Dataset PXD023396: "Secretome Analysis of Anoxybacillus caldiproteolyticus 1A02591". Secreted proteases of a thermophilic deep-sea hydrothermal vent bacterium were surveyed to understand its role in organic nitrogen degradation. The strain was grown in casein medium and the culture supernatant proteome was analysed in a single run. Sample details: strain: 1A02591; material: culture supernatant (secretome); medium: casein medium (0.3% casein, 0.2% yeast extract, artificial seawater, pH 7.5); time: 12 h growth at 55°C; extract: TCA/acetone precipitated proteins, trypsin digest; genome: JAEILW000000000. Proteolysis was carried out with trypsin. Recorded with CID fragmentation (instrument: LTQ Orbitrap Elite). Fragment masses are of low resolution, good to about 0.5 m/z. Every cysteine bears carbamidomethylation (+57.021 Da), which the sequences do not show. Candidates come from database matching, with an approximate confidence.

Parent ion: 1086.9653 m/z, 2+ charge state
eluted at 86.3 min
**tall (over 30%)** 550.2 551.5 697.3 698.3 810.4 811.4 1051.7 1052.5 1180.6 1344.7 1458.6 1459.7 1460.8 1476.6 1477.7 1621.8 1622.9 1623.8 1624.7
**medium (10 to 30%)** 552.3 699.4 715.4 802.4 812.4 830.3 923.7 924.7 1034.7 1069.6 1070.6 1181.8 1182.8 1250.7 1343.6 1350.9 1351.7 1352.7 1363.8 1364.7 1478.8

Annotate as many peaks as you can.
y4 (550.2) | y5 (697.3) | y5 iso1 (698.3) | b5 (715.4) | y12-H2O++ or a6 (802.4) | y6 (810.4) | b6 (830.3) | y8 (1051.7) | y9 (1180.6) | y10 (1343.6) | y11 (1458.6) | b11 (1476.6) | b11 iso1 (1477.7) | y12 (1621.8) | y12 iso1 (1622.9) | b12 (1623.8) | b12 iso1 (1624.7)

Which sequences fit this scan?
YMEQYDYEQLLFCQDK
Estimated confidence: almost certain, 99%

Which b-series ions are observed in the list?
b5, b6, b11 and b12.

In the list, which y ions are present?
y4, y5, y6, y8, y9, y10, y11 and y12.

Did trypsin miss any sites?
No site was missed.